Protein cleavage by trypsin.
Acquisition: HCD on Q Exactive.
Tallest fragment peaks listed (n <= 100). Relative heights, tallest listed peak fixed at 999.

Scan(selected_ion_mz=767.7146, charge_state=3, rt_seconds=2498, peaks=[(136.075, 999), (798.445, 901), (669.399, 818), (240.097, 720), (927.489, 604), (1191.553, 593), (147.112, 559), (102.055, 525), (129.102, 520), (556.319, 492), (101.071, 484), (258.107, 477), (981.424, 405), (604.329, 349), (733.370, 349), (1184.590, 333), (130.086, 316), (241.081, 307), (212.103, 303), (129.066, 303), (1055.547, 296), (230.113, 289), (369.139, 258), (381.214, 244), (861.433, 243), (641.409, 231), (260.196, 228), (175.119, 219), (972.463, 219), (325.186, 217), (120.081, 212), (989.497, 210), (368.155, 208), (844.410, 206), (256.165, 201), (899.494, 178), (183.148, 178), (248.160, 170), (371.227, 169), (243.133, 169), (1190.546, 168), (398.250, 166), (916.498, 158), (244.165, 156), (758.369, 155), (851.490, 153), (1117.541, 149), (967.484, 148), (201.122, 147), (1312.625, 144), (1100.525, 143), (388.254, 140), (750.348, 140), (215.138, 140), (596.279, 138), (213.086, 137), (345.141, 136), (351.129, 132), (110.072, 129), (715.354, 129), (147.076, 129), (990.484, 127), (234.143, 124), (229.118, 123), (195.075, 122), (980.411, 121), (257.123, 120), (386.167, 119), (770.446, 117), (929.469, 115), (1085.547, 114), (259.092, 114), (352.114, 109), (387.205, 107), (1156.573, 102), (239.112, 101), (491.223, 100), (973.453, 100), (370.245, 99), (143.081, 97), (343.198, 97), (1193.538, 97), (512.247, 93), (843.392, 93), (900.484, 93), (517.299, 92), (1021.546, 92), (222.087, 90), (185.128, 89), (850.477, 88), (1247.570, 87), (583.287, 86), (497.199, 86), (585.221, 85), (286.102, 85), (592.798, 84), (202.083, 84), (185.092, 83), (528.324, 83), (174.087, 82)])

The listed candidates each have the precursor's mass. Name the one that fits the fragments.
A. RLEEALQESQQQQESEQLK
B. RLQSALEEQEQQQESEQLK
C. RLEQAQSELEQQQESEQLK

Answer B: RLQSALEEQEQQQESEQLK. Ion types: b and y; matched: 12 for A, 17 for B and 13 for C.

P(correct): 0.99
Fragment matches: 147.112 = y1, 260.196 = y2, 388.254 = y3, 517.299 = y4, 604.329 = y5, 733.370 = y6, 861.433 = y7, 989.497 = y8, 1117.541 = y9, 398.250 = b3, 556.319 = b5, 669.399 = b6, 798.445 = b7, 927.489 = b8, 1055.547 = b9, 1184.590 = b10, 592.798 = b10++, 129.102 = y1-H2O, 130.086 = y1-NH3, 370.245 = y3-H2O, 371.227 = y3-NH3, 715.354 = y6-H2O, 844.410 = y7-NH3, 972.463 = y8-NH3, 1100.525 = y9-NH3, 528.324 = a5, 641.409 = a6, 770.446 = a7, 899.494 = a8, 345.141 = int(QES), 368.155 = int(QEQ-H2O), 386.167 = int(QEQ), 101.071 = Q immonium, 102.055 = E immonium